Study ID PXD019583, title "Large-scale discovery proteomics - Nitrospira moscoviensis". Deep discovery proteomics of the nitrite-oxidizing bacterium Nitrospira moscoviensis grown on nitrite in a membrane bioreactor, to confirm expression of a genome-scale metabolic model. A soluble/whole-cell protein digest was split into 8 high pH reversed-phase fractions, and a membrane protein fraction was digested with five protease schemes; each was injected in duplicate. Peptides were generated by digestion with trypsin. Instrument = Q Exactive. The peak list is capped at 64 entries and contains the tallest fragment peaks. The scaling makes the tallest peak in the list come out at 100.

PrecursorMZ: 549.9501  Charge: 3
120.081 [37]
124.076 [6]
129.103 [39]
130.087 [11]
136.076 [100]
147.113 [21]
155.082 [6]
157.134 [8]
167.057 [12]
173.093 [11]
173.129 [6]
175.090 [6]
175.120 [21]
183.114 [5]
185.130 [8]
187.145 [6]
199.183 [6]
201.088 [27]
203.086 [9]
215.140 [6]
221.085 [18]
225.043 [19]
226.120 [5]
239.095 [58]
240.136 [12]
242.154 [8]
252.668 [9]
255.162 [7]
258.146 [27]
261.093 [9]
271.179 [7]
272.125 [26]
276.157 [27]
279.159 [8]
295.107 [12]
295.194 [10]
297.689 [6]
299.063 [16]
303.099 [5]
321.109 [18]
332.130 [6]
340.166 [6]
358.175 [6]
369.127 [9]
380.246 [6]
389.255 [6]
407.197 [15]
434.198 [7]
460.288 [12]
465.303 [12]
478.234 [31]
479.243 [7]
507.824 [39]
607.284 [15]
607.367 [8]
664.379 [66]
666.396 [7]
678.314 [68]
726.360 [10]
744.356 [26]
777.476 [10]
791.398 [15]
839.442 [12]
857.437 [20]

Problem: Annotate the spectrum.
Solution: {"678.314": "y6", "129.103": "y1-H2O", "478.234": "y4", "258.146": "y2-H2O", "276.157": "y2", "272.125": "internal AEA", "744.356": "b7", "147.113": "y1", "857.437": "b8", "407.197": "y3", "791.398": "y7", "130.087": "y1-NH3", "340.166": "b3-H2O", "332.130": "internal EAM", "358.175": "b3"}

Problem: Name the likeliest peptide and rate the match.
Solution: NDKTIGDLIAEAMEK [99%]